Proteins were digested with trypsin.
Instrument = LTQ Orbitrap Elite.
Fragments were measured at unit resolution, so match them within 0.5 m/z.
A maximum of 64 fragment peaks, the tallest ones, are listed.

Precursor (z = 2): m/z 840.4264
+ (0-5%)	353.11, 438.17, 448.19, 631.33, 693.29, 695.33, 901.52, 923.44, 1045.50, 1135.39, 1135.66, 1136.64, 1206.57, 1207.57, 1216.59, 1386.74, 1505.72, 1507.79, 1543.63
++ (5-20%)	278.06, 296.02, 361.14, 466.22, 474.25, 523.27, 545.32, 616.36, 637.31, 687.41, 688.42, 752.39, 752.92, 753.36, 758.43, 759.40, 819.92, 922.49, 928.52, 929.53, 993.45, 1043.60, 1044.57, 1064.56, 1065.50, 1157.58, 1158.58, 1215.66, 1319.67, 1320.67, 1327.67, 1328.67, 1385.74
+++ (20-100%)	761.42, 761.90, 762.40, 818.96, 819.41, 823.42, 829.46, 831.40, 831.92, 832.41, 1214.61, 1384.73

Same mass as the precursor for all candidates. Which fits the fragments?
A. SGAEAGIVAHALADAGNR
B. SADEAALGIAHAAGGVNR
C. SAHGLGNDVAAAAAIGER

It's C: SAHGLGNDVAAAAAIGER. Series b and y, matched ions: 3 for A, 7 for B and 29 for C.

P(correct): 0.99
Ions assigned: 278.06 (b3-H2O) | 296.02 (b3) | 353.11 (b4) | 361.14 (y3) | 438.17 (a5) | 448.19 (b5-H2O) | 466.22 (b5) | 474.25 (y4) | 523.27 (b6) | 545.32 (y5) | 616.36 (y6) | 637.31 (b7) | 687.41 (y7) | 688.42 (y7 isotope) | 752.39 (b8) | 758.43 (y8) | 759.40 (y8 isotope) | 761.42 (y16 2+) | 823.42 (a9) | 829.46 (y9) | 831.92 (p-H2O 2+) | 922.49 (b10) | 923.44 (b10 isotope) | 928.52 (y10) | 929.53 (y10 isotope) | 993.45 (b11) | 1043.60 (y11) | 1044.57 (y11 isotope) | 1064.56 (b12) | 1065.50 (b12 isotope) | 1135.66 (b13) | 1157.58 (y12) | 1158.58 (y12 isotope) | 1206.57 (b14) | 1207.57 (b14 isotope) | 1214.61 (y13) | 1215.66 (y13 isotope) | 1319.67 (b15) | 1320.67 (b15 isotope) | 1327.67 (y14) | 1328.67 (y14 isotope) | 1384.73 (y15) | 1385.74 (y15 isotope) | 1505.72 (b17)